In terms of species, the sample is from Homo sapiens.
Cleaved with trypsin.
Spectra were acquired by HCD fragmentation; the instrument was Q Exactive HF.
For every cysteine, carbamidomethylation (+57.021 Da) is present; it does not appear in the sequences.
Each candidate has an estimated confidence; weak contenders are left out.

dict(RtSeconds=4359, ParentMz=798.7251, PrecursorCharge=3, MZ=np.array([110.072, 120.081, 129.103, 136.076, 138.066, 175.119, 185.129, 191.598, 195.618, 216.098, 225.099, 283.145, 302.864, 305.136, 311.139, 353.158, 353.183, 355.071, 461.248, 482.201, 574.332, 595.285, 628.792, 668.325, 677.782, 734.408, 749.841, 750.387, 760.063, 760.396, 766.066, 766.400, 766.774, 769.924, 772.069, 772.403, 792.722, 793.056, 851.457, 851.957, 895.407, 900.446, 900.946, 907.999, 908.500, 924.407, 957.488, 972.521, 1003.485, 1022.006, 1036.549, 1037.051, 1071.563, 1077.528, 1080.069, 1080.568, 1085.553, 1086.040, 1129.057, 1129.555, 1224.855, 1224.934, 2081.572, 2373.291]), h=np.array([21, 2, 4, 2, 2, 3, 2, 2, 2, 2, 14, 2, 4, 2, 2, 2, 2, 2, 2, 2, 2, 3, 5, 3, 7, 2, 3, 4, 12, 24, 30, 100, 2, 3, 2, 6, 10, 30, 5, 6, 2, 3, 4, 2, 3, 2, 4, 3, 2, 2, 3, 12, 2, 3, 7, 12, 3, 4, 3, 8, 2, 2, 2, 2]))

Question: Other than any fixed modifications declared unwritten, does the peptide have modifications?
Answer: Yes, report phosphorylation on S16.

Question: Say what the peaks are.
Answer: 175.119: y(1), 461.248: y(5), 574.332: y(6), 895.407: y(9), 900.446: y(17)^2+, 1129.057: y(21)^2+, 225.099: b(2), 353.158: b(3), 482.201: b(4), 595.285: b(5), 750.387: b(13)^2+, 734.408: y(15)-98^2+, 769.924: y(16)-98^2+, 851.457: y(17)-98^2+, 907.999: y(18)-98^2+, 972.521: y(19)-98^2+, 1036.549: y(20)-98^2+, 1080.069: y(21)-98^2+, 766.066: p-98^3+, 792.722: p-18^3+, 793.056: p-17^3+, 216.098: internal-AGS, 110.072: imm(H), 136.076: imm(Y), 851.957: y(17)-98^2+ isotope, 900.946: y(17)^2+ isotope, 908.500: y(18)-98^2+ isotope, 1080.568: y(21)-98^2+ isotope, 1129.555: y(21)^2+ isotope

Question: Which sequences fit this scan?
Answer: HSQELYATATLQRPGS(ph)LAAGSR
Reliability: near certain, 98%

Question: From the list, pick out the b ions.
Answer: b2, b3, b4, b5 and b13.

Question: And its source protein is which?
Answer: Catenin delta-2 (CTNND2, Q9UQB3), residues 375 to 396.

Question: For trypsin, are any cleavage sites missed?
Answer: There are none.

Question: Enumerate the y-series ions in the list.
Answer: y1, y5, y6, y9, y17 and y21.